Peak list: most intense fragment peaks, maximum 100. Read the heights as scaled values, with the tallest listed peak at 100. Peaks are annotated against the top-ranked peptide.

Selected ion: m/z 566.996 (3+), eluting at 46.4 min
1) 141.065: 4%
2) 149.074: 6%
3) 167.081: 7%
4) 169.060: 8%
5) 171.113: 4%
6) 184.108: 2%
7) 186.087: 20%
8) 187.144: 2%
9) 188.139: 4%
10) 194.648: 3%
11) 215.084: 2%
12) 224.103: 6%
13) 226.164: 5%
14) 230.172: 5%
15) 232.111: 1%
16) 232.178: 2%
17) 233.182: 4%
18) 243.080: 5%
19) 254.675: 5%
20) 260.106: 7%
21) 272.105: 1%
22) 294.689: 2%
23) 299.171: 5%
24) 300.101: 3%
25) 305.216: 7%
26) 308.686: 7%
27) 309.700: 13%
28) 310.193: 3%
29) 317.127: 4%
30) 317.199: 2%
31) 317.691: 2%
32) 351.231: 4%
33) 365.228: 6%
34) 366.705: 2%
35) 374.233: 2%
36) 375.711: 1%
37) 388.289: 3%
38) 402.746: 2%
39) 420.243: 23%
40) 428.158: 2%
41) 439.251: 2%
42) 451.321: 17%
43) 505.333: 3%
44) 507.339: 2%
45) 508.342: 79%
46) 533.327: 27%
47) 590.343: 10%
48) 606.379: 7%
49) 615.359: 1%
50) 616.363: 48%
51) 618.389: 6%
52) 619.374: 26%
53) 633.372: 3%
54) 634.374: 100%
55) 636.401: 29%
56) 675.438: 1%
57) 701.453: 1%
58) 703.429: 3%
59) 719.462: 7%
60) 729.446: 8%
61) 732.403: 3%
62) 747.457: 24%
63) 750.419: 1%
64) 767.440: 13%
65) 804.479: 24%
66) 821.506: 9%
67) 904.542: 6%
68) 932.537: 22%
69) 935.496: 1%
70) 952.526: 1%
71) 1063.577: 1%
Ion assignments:
451.32 y1 +K[TMTpro]
226.16 y1 2+
508.34 y2 +G
254.68 y2 2+
636.40 y3 +Q
767.44 y4 +M
952.53 y6 +GQ
420.24 b1 +[TMTpro]-D
533.33 b2 +L
634.37 b3 +T
747.46 b4 +I
804.48 b5 +G
932.54 b6 +Q
1063.58 b7 +M
618.39 y3-H2O
619.37 y3-NH3
310.19 y3-NH3 2+
750.42 y4-NH3
375.71 y4-NH3 2+
935.50 y6-NH3
616.36 b3-H2O
729.45 b4-H2O
505.33 a2
606.38 a3
719.46 a4
904.54 a6
171.11 IG internal
186.09 GQ internal
232.11 QM-CO internal
260.11 QM internal
299.17 IGQ internal
317.13 GQM internal
305.22 intact tag
Candidates, best first:
  [TMTpro]-DLTIGQMQGK[TMTpro] | high
Modified residues: a TMTpro tag on the N-terminus and a TMTpro tag on K10 | Molecular formula: C61[13C]14H129N15[15N]4O22S | Calculated mass: 1697.9631 Da | Intensity explained: 78% | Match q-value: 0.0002 | Species: Homo sapiens | Observed mass: 1697.966 Da

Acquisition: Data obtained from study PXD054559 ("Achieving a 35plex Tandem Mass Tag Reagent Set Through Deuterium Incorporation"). The specimen is from Homo sapiens. Sample conditions: material: cells. The enzyme used for digestion was trypsin. Precursor fragmentation: HCD.